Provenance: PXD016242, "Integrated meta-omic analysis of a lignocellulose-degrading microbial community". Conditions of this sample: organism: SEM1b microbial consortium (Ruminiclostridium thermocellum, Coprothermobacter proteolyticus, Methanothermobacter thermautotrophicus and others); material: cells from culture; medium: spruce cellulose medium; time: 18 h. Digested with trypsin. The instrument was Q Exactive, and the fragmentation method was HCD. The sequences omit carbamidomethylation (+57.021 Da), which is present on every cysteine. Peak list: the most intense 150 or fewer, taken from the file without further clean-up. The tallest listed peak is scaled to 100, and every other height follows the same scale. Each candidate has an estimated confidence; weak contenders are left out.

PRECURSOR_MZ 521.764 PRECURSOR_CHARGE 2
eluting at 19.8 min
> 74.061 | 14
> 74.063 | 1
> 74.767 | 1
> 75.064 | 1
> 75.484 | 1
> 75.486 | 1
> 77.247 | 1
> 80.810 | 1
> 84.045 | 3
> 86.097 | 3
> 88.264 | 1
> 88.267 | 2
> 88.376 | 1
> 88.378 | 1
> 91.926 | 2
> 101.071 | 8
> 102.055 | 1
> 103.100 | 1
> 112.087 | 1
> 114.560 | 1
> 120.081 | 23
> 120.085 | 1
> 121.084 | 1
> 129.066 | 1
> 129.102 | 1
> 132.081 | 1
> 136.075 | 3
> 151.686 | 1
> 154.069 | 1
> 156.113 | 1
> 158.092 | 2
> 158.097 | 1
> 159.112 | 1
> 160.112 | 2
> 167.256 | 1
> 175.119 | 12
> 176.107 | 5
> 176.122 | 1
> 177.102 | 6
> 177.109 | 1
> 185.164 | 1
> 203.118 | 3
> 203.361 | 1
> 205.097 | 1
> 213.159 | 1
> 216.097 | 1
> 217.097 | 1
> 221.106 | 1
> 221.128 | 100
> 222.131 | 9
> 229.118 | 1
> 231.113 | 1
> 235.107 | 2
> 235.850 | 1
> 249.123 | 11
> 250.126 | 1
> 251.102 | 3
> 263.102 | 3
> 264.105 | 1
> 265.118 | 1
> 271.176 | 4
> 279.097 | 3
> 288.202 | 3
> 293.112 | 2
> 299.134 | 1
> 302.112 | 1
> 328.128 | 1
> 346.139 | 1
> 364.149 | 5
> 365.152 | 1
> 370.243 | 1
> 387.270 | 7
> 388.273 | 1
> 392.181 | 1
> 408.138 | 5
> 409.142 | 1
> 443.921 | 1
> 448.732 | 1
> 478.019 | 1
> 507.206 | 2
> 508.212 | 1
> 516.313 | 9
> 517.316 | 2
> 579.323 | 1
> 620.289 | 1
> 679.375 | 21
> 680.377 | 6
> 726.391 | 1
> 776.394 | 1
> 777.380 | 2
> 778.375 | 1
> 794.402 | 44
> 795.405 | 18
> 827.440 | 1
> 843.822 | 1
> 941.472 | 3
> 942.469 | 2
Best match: TFDYEVIR
How sure: 99%
Mods: none; Formula: C48H71N11O15; Matched intensity: 88%; Backbone bonds with an ion: 7 of 7; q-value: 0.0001; Protein: Cysteine--tRNA ligase (cysS, A3DH43); Protein positions: 281-288; Protein's organism: Acetivibrio thermocellus; Measured neutral mass: 1041.513 Da; Order not fixed by the main ion series: none
Annotated peaks: 74.061 is a1, 75.064 is a1 iso1, 84.045 is imm E-H2O, 86.097 is imm L/I, 102.055 is imm E, 112.087 is imm R-NH3, 120.081 is imm F, 121.084 is imm F iso1, 136.075 is imm Y, 158.092 is y1-NH3, 175.119 is y1, 176.122 is y1 iso1, 185.164 is internal VI-CO, 213.159 is internal VI, 221.128 is a2, 222.131 is a2 iso1, 229.118 is internal EV, 231.113 is b2-H2O, 235.107 is internal FD-CO, 249.123 is b2, 250.126 is b2 iso1, 251.102 is internal DY-CO, 263.102 is internal FD, 264.105 is internal FD iso1, 265.118 is internal YE-CO, 271.176 is y2-NH3, 279.097 is internal DY, 288.202 is y2, 293.112 is internal YE, 346.139 is b3-H2O, 364.149 is b3, 365.152 is b3 iso1, 370.243 is y3-NH3, 387.270 is y3, 388.273 is y3 iso1, 392.181 is internal YEV, 408.138 is internal DYE, 409.142 is internal DYE iso1, 507.206 is internal DYEV, 508.212 is internal DYEV iso1, 516.313 is y4, 517.316 is y4 iso1, 679.375 is y5, 680.377 is y5 iso1, 776.394 is y6-H2O, 777.380 is y6-NH3, 794.402 is y6, 795.405 is y6 iso1, 941.472 is y7, 942.469 is y7 iso1